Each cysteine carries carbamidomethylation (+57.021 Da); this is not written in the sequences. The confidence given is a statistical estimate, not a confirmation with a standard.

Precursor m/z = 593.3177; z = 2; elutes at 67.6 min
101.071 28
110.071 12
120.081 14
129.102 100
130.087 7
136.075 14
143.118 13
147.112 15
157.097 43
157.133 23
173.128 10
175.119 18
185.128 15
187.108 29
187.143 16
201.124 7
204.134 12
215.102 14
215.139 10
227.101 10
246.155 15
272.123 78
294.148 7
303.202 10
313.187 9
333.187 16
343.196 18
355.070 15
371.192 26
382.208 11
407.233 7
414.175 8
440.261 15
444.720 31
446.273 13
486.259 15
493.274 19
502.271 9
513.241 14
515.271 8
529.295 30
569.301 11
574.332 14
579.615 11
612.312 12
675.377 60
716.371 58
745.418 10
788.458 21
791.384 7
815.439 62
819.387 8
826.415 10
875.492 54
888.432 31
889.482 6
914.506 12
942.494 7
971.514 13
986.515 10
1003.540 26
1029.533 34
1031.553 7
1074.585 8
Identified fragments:
  147.112 y1
  204.134 y2
  303.202 y3
  440.261 y4
  569.301 y5
  716.371 y6
  815.439 y7
  914.506 y8
  1029.533 y9
  515.271 y9++
  157.097 b2
  272.123 b3
  371.192 b4
  130.087 y1-NH3
  187.108 y2-NH3
  129.102 a2
  343.196 a4
  215.102 VD internal
  414.175 FEH internal
  513.241 VFEH internal
  110.071 Imm-H
  120.081 Imm-F
Sequence: GVDVVFEHVGK - confident, 99%
Elemental formula: C54H84N14O16 | Monoisotopic mass: 1184.6190 Da | Intensity explained: 47% | Cleavages seen: 9 of 10 | Precursor neutral mass: 1184.621 Da | Residues whose order the peaks leave open: G1-V2

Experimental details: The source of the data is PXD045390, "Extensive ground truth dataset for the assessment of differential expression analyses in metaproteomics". Protein cleavage by trypsin. The peptide ions were fragmented by HCD; the mass spectrometer was Orbitrap Exploris 480.